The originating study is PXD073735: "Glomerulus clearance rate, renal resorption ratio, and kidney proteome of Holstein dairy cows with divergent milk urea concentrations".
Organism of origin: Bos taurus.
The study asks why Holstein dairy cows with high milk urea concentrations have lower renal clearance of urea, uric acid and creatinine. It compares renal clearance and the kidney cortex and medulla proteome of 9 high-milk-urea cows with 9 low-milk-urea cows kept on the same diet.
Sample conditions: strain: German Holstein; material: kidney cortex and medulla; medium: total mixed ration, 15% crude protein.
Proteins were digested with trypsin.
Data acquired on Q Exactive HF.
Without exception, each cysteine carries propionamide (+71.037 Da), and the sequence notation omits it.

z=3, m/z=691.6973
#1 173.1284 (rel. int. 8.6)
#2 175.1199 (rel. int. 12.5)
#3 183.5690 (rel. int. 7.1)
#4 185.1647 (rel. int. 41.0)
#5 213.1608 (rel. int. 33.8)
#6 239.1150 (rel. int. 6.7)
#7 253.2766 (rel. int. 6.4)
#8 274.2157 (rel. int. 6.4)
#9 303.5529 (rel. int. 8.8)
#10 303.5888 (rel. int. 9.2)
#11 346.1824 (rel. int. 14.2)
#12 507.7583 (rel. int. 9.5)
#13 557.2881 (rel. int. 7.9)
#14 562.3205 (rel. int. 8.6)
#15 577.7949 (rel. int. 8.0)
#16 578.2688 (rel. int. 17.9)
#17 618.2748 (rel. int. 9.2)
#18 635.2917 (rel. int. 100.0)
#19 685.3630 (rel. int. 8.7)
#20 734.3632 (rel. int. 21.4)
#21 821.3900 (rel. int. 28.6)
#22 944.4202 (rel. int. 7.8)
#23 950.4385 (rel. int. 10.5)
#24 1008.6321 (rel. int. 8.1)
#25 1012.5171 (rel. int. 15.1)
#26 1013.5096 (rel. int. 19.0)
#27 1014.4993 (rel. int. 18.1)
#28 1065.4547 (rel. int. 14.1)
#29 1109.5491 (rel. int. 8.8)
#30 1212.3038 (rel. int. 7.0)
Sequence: IVANGKGILAADESVGTMGNR (almost certain)
Calculated monoisotopic mass: 2072.0684 Da
Mass error: +0.8 ppm
Backbone bonds with an ion: 10 of 20
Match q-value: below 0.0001
Protein: Fructose-bisphosphate aldolase B (ALDOB, Q3T0S5)
Neutral mass: 2072.070 Da
Fragment ions: 175.1199 (y1) | 185.1647 (a2) | 213.1608 (b2) | 239.1150 (y4^2) | 346.1824 (y3) | 562.3205 (b12^2) | 578.2688 (y5) | 618.2748 (y6-NH3) | 635.2917 (y6) | 734.3632 (y7) | 821.3900 (y8) | 950.4385 (y9) | 1008.6321 (b11) | 1065.4547 (y10)